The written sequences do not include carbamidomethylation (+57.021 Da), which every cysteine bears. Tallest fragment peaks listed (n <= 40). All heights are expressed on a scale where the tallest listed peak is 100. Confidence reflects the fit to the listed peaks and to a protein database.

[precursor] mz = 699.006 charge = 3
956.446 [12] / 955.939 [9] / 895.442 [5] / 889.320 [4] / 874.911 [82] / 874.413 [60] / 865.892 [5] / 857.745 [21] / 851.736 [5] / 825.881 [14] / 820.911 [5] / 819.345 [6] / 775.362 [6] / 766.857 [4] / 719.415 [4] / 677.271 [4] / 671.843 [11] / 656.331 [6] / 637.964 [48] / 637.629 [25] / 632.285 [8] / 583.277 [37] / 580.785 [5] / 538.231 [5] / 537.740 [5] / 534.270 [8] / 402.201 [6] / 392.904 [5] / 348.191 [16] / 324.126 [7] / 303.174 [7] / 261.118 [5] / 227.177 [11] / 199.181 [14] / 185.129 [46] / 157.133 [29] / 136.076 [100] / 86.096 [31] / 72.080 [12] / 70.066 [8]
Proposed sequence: ALYPTQEDRDCVIDMLR
Reliability: strong
PTMs: only the fixed ones
Molecular formula: C88H143N25O30S2
Theoretical neutral mass: 2093.9874 Da
Backbone bonds with an ion: 5 of 16
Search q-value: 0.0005
Precursor neutral mass: 2093.996 Da
Fragment assignments:
imm Y 136.076
y14++ isotope 874.911
y14++ 874.413
y15+++ isotope 637.964
b2 185.129
y14+++ 583.277
imm L/I 86.096
a2 157.133
y15+++ 637.629
b3 348.191
y13++ 825.881
y15++ isotope 956.446
imm V 72.080
y15++ 955.939
y4 534.270
imm P 70.066
b6-H2O 656.331
y12++ 775.362
y14-NH3++ 865.892
y9-NH3++ 580.785

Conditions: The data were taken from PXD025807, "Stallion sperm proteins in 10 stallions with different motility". The biological source of the sample is Equus caballus. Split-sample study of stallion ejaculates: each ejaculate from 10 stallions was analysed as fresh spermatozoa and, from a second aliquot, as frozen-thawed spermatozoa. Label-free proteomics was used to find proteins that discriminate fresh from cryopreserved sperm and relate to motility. Experimental condition: material: spermatozoa; method: reversed-phase UHPLC, positive ESI, Q-TOF, auto MS/MS, label-free. Digestion of the proteins employed trypsin. Fragmentation: CID.